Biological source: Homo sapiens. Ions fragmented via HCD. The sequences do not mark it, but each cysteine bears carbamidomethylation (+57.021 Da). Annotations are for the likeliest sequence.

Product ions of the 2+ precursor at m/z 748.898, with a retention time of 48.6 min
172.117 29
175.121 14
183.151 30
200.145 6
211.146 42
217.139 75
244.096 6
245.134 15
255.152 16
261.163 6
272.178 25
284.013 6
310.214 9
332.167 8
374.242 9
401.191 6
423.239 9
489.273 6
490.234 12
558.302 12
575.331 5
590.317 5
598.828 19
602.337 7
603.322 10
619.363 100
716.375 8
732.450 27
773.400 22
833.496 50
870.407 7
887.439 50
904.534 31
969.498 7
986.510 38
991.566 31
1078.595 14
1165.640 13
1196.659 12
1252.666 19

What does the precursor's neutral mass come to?
M = (m/z − 1.00728) × 2 = 1495.781 Da.

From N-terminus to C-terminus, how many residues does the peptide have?
Number of residues: 14.

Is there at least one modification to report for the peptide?
No, nothing to report.

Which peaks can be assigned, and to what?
{"y1+": 175.12, "internal LP-CO": 183.15, "internal LP": 211.15, "a2+": 217.14, "b2+": 245.13, "internal LPV": 310.21, "b3+": 332.17, "b4-H2O+": 401.19, "y3+": 423.24, "y5-NH3+": 602.34, "y5+": 619.36, "y6+": 732.45, "y7+": 833.50, "y8+": 904.53, "y9+": 991.57, "y10+": 1078.60, "y11+": 1165.64, "y12+": 1252.67}

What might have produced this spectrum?
MISSSSATLPVTFR
Confidence: almost certain, 99%

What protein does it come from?
Excitatory amino acid transporter 3 (SLC1A1, P43005), residues 329 to 342.

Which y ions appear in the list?
y1, y3, y5, y6, y7, y8, y9, y10, y11 and y12.

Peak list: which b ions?
b2 and b3.